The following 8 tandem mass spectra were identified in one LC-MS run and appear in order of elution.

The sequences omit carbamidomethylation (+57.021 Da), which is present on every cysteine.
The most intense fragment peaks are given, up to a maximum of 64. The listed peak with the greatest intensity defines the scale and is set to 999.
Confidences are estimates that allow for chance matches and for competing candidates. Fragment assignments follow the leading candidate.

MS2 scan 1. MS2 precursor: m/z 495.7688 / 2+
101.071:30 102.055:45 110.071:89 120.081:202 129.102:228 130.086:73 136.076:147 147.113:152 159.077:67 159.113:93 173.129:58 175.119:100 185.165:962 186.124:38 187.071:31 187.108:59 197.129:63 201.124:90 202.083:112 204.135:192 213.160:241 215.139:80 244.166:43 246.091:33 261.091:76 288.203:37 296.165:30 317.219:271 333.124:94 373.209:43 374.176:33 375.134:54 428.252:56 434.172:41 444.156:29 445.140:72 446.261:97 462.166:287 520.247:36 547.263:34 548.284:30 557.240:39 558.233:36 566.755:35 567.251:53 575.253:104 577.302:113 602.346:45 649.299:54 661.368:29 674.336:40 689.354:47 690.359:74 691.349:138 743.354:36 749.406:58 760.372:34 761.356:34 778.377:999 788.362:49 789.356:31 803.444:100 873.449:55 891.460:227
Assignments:
147.113 → y1 +K
204.135 → y2 +G
317.219 → y3 +I
446.261 → y4 +E
577.302 → y5 +M
691.349 → y6 +N
778.377 → y7 +S
891.460 → y8 +L
213.160 → b2 +VL
129.102 → y1-H2O
130.086 → y1-NH3
186.124 → y2-H2O
187.108 → y2-NH3
428.252 → y4-H2O
760.372 → y7-H2O
761.356 → y7-NH3
873.449 → y8-H2O
185.165 → a2
173.129 → internal LS-CO
201.124 → internal LS
202.083 → internal SN
246.091 → internal NM
261.091 → internal ME
333.124 → internal SNM
374.176 → internal MEI
375.134 → internal NME
462.166 → internal SNME
102.055 → Imm-E
Ranked matches:
#1 VLSNMEIGK (99%)
Precursor mass error: +1.5 ppm
Bonds covered: 8 of 8
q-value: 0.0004

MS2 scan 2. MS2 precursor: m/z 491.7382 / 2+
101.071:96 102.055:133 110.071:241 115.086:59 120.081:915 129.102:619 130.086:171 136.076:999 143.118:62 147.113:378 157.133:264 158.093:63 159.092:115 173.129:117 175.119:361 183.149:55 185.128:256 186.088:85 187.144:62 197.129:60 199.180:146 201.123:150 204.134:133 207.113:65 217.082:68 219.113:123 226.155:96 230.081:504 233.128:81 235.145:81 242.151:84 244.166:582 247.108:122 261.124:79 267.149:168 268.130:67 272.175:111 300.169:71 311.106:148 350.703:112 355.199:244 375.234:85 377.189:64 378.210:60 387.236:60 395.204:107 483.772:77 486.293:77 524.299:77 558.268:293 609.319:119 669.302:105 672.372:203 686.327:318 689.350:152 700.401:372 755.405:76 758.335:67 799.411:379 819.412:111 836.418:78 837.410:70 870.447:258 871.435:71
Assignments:
147.113 → y1 +K
244.166 → y2 +P
486.293 → y4 +IE
672.372 → y5 +W
819.412 → y6 +M(+15.99)
311.106 → b2 +YM(+15.99)
129.102 → y1-H2O
130.086 → y1-NH3
226.155 → y2-H2O
355.199 → y3-H2O
755.405 → y6-CH4SO
247.108 → b2-CH4SO
102.055 → Imm-E
136.076 → Imm-Y
159.092 → Imm-W
Ranked matches:
#1 YM(+15.99)WIEPK (99%)
Precursor mass error: -1.2 ppm
Bonds covered: 5 of 6
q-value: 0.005

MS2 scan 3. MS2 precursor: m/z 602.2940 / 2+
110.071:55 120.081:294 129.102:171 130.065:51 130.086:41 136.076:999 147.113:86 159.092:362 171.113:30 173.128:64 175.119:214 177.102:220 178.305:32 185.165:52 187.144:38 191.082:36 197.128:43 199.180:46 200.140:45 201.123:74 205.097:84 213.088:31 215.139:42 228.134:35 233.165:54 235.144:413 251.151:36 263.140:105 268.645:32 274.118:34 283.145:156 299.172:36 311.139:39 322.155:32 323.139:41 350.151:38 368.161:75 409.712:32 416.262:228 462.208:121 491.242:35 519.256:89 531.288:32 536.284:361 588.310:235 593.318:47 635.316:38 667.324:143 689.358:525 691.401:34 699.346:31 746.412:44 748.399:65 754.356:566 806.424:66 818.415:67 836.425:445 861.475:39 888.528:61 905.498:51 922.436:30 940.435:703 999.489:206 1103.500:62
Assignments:
175.119 → y1 +R
416.262 → y4 +GAL
531.288 → y5 +D
588.310 → y6 +G
689.358 → y7 +T
836.425 → y8 +F
999.489 → y9 +Y
205.097 → b2 +GF
368.161 → b3 +Y
818.415 → y8-H2O
409.712 → y8-H2O++
491.242 → y9-H2O++
350.151 → b3-H2O
177.102 → a2
283.145 → internal FY-CO
311.139 → internal FY
120.081 → Imm-F
136.076 → Imm-Y
Ranked matches:
#1 GFYFTGDGALR (99%)
Precursor mass error: +1.2 ppm
Bonds covered: 7 of 10
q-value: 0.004

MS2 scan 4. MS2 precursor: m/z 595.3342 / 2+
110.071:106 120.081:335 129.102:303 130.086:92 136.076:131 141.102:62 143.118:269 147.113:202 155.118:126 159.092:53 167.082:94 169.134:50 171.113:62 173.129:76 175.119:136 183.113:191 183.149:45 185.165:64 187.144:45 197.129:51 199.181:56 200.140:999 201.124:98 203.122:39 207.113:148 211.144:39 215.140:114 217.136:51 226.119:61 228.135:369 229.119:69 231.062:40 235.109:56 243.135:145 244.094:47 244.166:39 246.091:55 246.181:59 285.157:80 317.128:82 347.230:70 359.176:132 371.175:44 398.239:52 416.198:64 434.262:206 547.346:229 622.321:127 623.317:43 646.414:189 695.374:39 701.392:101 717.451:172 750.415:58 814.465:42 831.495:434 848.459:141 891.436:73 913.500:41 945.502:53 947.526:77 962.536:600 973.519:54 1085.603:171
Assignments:
147.113 → y1 +K
246.181 → y2 +V
347.230 → y3 +T
434.262 → y4 +S
547.346 → y5 +I
646.414 → y6 +V
717.451 → y7 +A
831.495 → y8 +N
962.536 → y9 +M
228.135 → b2 +NL
359.176 → b3 +M
129.102 → y1-H2O
130.086 → y1-NH3
814.465 → y8-NH3
945.502 → y9-NH3
200.140 → a2
143.118 → internal AV-CO
171.113 → internal AV
173.129 → internal IS-CO
183.113 → internal IS-H2O
201.124 → internal IS
246.091 → internal MN
285.157 → internal NAV
317.128 → internal MNA
398.239 → internal NAVI
416.198 → internal MNAV
Ranked matches:
#1 NLMNAVISTVK (99%)
Precursor mass error: +0.2 ppm
Bonds covered: 9 of 10
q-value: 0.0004

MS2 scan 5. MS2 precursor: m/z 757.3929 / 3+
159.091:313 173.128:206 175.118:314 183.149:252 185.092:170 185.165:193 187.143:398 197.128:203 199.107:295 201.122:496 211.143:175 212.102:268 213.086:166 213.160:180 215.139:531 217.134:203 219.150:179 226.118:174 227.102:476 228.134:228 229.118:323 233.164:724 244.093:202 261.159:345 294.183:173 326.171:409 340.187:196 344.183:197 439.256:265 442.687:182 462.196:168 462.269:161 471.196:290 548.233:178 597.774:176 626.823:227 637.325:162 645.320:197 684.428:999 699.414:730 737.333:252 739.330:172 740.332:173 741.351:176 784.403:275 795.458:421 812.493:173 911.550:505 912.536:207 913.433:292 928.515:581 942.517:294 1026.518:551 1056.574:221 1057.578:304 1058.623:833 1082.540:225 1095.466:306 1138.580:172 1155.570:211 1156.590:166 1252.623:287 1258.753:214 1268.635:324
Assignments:
684.428 → y6
812.493 → y7 +Q
911.550 → y8 +V
1058.623 → y9 +F
1258.753 → y11 +TV
261.159 → b2 +FI
737.333 → b8
795.458 → y7-NH3
1095.466 → b12-H2O
233.164 → a2
326.171 → internal PLD
439.256 → internal PLDL
Ranked matches:
#1 FIM(+15.99)GGSAGM(+15.99)GATVFVQPLDLVK (90%)
Precursor mass error: +3.6 ppm
Bonds covered: 7 of 21
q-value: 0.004

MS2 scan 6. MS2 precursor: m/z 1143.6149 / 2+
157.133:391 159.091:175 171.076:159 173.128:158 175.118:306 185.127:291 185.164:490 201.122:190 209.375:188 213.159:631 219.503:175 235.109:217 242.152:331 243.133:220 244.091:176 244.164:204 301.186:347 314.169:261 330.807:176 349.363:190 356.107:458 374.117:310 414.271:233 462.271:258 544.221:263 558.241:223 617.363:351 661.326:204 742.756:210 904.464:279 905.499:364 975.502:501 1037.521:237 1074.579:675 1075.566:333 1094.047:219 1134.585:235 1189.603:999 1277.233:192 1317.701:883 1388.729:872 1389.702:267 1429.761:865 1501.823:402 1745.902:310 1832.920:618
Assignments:
175.118 → y1 +R
617.363 → y5
904.464 → y8 +SAE
975.502 → y9 +A
1074.579 → y10 +V
1189.603 → y11 +D
1317.701 → y12 +K
1388.729 → y13 +A
1501.823 → y14 +L
1745.902 → y16 +DE
1832.920 → y17 +S
1037.521 → y19++ +IQ
213.159 → b2 +VL
185.164 → a2
1134.585 → parent-H2O++
157.133 → internal LA-CO
173.128 → internal SL-CO
185.127 → internal LA
201.122 → internal SL
242.152 → internal IQ
243.133 → internal EL
314.169 → internal ELA
Ranked matches:
#1 VLIQSDELAKDVASAESLLER (99%)
Precursor mass error: +1.7 ppm
Bonds covered: 12 of 20
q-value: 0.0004

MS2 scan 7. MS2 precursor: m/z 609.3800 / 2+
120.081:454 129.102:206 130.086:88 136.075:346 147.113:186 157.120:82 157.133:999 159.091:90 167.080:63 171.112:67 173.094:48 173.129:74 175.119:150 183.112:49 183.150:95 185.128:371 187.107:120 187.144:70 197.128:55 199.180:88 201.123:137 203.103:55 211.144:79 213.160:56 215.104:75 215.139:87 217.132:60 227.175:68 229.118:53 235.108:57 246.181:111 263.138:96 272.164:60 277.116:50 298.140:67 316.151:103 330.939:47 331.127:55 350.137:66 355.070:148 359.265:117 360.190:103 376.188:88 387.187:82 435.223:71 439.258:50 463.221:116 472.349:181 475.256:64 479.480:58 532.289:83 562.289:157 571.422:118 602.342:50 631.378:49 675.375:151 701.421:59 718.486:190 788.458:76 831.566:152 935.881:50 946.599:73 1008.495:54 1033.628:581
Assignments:
147.113 → y1 +K
246.181 → y2 +V
359.265 → y3 +L
472.349 → y4 +L
571.422 → y5 +V
718.486 → y6 +F
831.566 → y7 +L
946.599 → y8 +D
1033.628 → y9 +S
185.128 → b2 +AL
272.164 → b3 +S
387.187 → b4 +D
129.102 → y1-H2O
130.086 → y1-NH3
157.133 → a2
173.129 → internal LS-CO
183.112 → internal LS-H2O
199.180 → internal LL-CO
201.123 → internal LS
213.160 → internal VL
227.175 → internal LL
229.118 → internal DL
298.140 → internal LSD-H2O
316.151 → internal LSD
376.188 → internal DLF
463.221 → internal SDLF
475.256 → internal DLFV
120.081 → Imm-F
Ranked matches:
#1 ALSDLFVLLVK (99%)
Precursor mass error: +1.9 ppm
Bonds covered: 9 of 10
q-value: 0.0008

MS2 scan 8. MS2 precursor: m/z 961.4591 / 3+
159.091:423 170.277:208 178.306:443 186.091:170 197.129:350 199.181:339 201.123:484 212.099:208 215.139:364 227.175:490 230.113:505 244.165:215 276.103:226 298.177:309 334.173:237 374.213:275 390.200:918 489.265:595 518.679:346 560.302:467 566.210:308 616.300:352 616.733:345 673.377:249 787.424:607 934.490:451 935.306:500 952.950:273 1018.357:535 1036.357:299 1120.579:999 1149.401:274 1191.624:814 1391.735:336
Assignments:
390.200 → y4
489.265 → y5 +V
560.302 → y6 +A
673.377 → y7 +L
787.424 → y8 +N
934.490 → y9 +F
1120.579 → y10 +W
1191.624 → y11 +A
1391.735 → y13 +SL
276.103 → b2 +M(+15.99)Q
935.306 → b8
1036.357 → b9 +T
1018.357 → b9-H2O
197.129 → internal TL-H2O
201.123 → internal LS
215.139 → internal TL
230.113 → internal TQ
159.091 → Imm-W
Ranked matches:
#1 M(+15.99)QDQDDDATLTQLSLAWFNLAVGGEK (90%)
Precursor mass error: +4.0 ppm
Bonds covered: 12 of 25
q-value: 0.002

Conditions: Digest: trypsin. Instrument for these spectra: Orbitrap Fusion Lumos.